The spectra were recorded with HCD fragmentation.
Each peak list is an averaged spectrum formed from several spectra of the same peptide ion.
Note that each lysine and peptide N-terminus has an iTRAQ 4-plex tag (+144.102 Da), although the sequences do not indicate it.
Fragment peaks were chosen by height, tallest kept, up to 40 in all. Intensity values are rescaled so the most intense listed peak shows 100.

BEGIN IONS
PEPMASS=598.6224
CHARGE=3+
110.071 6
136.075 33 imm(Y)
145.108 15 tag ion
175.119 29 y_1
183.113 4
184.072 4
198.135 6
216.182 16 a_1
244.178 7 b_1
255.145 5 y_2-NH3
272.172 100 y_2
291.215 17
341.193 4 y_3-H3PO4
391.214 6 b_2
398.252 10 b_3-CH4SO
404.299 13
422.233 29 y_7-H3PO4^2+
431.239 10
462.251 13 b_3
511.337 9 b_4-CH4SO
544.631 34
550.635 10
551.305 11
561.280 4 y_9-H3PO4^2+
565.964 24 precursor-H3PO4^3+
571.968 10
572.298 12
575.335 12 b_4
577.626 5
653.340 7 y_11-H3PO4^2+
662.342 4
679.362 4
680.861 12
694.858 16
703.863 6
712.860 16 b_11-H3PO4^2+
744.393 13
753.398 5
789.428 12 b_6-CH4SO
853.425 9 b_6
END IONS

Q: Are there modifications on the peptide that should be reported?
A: Yes. Mods: oxidation on M2 and phosphorylation on S11.

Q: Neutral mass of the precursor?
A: Taking the proton mass 1.00728 off the m/z and then multiplying by 3 gives 1792.845 Da.

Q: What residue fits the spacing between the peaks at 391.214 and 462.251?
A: The match is alanine (A): gap 71.037, residue mass 71.037.

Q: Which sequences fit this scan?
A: VM(ox)ALYDFQARS(ph)PR 99%

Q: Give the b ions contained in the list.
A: b1, b2, b3, b4 and b6.